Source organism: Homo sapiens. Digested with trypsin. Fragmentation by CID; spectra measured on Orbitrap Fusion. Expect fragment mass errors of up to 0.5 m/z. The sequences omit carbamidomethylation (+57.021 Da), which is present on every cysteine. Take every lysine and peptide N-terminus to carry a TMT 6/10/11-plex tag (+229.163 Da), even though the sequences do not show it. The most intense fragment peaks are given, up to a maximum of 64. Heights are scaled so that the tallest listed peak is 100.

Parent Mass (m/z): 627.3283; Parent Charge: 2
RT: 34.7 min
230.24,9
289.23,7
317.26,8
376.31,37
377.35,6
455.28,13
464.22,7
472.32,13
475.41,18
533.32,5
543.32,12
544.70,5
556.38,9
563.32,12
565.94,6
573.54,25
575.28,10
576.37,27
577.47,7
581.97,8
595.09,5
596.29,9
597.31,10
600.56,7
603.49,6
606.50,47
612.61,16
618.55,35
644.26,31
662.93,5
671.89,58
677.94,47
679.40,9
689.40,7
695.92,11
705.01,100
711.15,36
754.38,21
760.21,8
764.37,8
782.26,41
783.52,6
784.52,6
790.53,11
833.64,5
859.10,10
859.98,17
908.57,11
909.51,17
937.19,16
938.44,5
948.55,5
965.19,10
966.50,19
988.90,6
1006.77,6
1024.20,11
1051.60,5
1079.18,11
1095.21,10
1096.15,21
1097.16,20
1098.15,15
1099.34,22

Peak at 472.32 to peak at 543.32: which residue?
The gap amounts to 71.00; the matching residue is alanine (A) at residue mass 71.04.

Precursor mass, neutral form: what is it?
1252.642 Da, which is the difference m/z − 1.00728 multiplied by 2.

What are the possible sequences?
SFCSAPSLR (confidence 0.99)

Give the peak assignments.
mz,ion
289.23,a1+
317.26,b1+
455.28,y4-NH3+
464.22,b2+
472.32,y4+
543.32,y5+
596.29,a3+
618.55,prec-H2O++
711.15,b4+
754.38,a5+
764.37,b5-H2O+
782.26,b5+
790.53,y7+
937.19,y8+
938.44,a7+
948.55,b7-H2O+
966.50,b7+

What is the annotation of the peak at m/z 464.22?
m/z 464.22 is identified as b2+, representing the first 2 residues (SF), charge 1+.